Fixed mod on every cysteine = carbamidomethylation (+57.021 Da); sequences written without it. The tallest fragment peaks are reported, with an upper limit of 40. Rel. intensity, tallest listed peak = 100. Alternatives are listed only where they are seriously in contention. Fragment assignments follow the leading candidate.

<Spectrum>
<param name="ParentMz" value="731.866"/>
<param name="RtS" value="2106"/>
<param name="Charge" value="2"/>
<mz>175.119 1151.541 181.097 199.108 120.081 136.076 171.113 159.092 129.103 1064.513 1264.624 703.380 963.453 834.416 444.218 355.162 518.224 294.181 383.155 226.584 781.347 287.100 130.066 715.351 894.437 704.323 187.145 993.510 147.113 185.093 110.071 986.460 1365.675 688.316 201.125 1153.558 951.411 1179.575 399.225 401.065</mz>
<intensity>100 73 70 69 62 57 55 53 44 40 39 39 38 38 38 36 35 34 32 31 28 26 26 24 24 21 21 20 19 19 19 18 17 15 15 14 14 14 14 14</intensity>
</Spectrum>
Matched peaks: 175.119 = y1 +R | 703.380 = y6 | 834.416 = y7 +M | 963.453 = y8 +E | 1064.513 = y9 +T | 1151.541 = y10 +S | 1264.624 = y11 +L | 1365.675 = y12 +T | 199.108 = b2 +PT | 399.225 = b4 +LS | 181.097 = b2-H2O | 294.181 = b3-H2O | 171.113 = a2 | 201.125 = int. LS
Peptide matches:
1) PTLSTEMGTLQER [0.99]
Elemental formula: C60H103N17O23S
Share of listed intensity explained: 47%
Bond coverage: 8 of 12
Protein's organism: Arabidopsis thaliana
Precursor neutral mass: 1461.717 Da
Order not shown by the fragments: G8-E12

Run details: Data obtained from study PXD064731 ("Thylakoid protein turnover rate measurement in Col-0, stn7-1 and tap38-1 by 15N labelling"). Species of origin: Arabidopsis thaliana. Experimental condition: strain: Col-0; genotype: wild type; treatment: 15N metabolic labelling. Proteins were digested with trypsin. MS/MS on Orbitrap Exploris 240, fragmentation by HCD.